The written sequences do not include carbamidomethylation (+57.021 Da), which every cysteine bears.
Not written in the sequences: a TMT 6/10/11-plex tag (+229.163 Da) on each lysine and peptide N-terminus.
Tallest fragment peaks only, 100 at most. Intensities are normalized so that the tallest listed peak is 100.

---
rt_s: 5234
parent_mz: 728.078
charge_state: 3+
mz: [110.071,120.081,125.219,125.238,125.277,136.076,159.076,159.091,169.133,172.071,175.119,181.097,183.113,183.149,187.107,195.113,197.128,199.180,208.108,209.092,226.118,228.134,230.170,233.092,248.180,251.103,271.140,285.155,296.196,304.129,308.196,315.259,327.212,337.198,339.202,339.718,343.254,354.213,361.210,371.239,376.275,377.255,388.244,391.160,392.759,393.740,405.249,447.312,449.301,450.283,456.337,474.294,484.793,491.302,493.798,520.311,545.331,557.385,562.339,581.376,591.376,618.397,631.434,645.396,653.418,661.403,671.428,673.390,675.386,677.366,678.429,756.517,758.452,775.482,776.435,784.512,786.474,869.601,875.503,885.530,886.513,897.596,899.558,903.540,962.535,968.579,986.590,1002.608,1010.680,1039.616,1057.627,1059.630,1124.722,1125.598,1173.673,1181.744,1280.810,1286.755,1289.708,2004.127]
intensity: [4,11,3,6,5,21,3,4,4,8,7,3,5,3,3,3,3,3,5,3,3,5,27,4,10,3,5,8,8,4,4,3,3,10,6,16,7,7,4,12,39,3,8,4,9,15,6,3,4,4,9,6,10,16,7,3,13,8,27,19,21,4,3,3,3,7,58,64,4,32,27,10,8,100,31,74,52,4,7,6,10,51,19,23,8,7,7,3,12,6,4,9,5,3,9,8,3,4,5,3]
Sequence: MLAQLISAYSVVDADK
P(correct): 99%
Modifications: only the fixed ones
Molecular formula: C92[13C]8H166N20[15N]2O29S
Calculated mass: 2181.2121 Da
Explained intensity: 34%
Cleavages seen: 15 of 15
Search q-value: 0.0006
Protein: Signal recognition particle subunit SRP72 (srp72, A0A8C5CLN2)
Taxon: Gadus morhua
Fragment annotation:
* 136.076 = imm. Y
* 230.170 = intact tag
* 361.210 = b1
* 376.275 = y1
* 474.294 = b2
* 491.302 = y2
* 545.331 = b3
* 562.339 = y3
* 645.396 = a4
* 673.390 = b4
* 677.366 = y4
* 776.435 = y5
* 786.474 = b5
* 875.503 = y6
* 899.558 = b6
* 962.535 = y7
* 968.579 = b7-H2O
* 986.590 = b7
* 1039.616 = b8-H2O
* 1057.627 = b8
* 1125.598 = y8
* 1289.708 = b10-H2O
Likely also present: LLTNLLLNGVQPPPLPVR, charge 3, m/z 728.45; its peaks: y1 175.119, y3 371.239, b2 456.337, b3 557.385, y5 581.376, b4 671.428, y6 678.429, y7 775.482, b5 784.512, b6 897.596, y8 903.540, y9 1002.608, b7 1010.680, y10 1059.630, b8 1124.722, y11 1173.673, b9 1181.744, b10 1280.810, y12 1286.755

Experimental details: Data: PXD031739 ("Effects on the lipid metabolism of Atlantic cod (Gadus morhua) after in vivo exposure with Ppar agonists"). Material from Gadus morhua was analysed. Experimental condition: material: liver. Enzyme used for proteolysis: trypsin. These are HCD spectra acquired on Q Exactive.